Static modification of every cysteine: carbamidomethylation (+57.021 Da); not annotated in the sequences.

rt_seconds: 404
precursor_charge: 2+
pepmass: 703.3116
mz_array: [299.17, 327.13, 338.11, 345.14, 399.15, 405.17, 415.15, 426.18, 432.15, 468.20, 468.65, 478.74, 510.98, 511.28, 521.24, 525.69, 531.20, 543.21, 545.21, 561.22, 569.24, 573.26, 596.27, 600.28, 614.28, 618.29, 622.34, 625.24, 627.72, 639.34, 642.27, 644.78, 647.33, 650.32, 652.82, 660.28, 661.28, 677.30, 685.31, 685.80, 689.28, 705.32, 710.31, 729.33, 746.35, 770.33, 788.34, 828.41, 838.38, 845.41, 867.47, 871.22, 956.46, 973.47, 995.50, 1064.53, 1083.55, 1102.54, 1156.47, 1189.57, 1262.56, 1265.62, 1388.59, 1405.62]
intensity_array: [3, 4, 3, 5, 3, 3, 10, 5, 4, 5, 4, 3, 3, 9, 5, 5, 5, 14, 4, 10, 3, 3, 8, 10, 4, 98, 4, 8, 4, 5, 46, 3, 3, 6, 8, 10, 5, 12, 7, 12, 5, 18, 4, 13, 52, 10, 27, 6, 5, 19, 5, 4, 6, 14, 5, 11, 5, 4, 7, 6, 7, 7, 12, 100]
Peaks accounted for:
327.13,int. SEQ-H2O
345.14,int. SEQ
415.15,b4-H2O
521.24,y4
543.21,b5-H2O
561.22,b5
600.28,y5-H2O
618.29,y5
642.27,b6-H2O
660.28,b6
729.33,y6-NH3
746.35,y6
770.33,b7-H2O
788.34,b7
828.41,y7-NH3
845.41,y7
956.46,y8-NH3
973.47,y8
1102.54,y9
1189.57,y10
1405.62,precursor
Proposed sequence: ESSEQVQPTCP[Oxidation]K
Match confidence: 0.60
Next best: ESSEQVQP[Oxidation]TCPK (0.10)
The doubt is over which residue is modified.

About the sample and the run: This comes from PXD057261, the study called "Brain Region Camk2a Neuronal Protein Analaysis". Organism(s): Mus musculus. The sample: extract: BONCAT-labelled protein enrichment (DBCO beads). The digesting enzyme was trypsin. MS instrument: timsTOF Pro.